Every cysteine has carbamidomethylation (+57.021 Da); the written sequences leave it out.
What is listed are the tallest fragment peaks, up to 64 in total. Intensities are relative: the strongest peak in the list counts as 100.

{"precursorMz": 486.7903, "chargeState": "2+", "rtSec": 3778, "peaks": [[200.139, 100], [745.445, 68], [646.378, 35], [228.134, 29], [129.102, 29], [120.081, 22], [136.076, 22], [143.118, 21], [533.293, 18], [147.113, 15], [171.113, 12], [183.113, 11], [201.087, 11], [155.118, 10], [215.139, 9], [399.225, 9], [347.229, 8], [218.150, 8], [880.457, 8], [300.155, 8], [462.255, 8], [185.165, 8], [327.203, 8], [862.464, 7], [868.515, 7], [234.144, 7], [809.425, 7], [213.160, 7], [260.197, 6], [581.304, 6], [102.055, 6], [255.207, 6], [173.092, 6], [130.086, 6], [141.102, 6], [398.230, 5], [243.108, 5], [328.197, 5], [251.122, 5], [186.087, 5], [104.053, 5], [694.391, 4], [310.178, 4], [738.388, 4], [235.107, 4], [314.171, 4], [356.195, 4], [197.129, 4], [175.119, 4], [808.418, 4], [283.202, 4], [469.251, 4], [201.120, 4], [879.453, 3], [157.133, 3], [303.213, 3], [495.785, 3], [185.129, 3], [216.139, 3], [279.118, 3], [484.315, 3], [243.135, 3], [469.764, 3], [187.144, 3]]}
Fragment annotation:
m/z 147.113: y1
m/z 234.144: y2
m/z 347.229: y3
m/z 462.255: y4
m/z 533.293: y5
m/z 646.378: y6
m/z 745.445: y7
m/z 228.134: b2
m/z 327.203: b3
m/z 129.102: y1-H2O
m/z 130.086: y1-NH3
m/z 310.178: b3-NH3
m/z 200.139: a2
m/z 157.133: int(IA-CO)
m/z 185.129: int(IA)
m/z 185.165: int(IV-CO)
m/z 213.160: int(IV)
m/z 300.155: int(IAD)
m/z 399.225: int(VIAD)
Proposed peptide: NIVIADLSK, 99%
Modified residues: none
Elemental formula: C43H77N11O14
Precursor error: +0.9 ppm
Explained intensity: 56%
Bond coverage: 7 of 8
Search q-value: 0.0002
Protein match: Ribosomal silencing factor RsfS (rsfS, A0A139LDI5)
Taxon: Bacteroides intestinalis
Neutral mass: 971.566 Da
Residues whose order the peaks leave open: N1-I2

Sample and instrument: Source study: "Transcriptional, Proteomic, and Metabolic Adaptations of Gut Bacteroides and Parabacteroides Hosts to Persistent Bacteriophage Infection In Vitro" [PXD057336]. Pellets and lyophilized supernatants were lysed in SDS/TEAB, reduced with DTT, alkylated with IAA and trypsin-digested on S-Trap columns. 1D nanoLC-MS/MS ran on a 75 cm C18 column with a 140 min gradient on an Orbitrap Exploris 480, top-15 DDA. The digesting enzyme was trypsin. The fragmentation method was HCD, and the measurements were made on Orbitrap Exploris 480.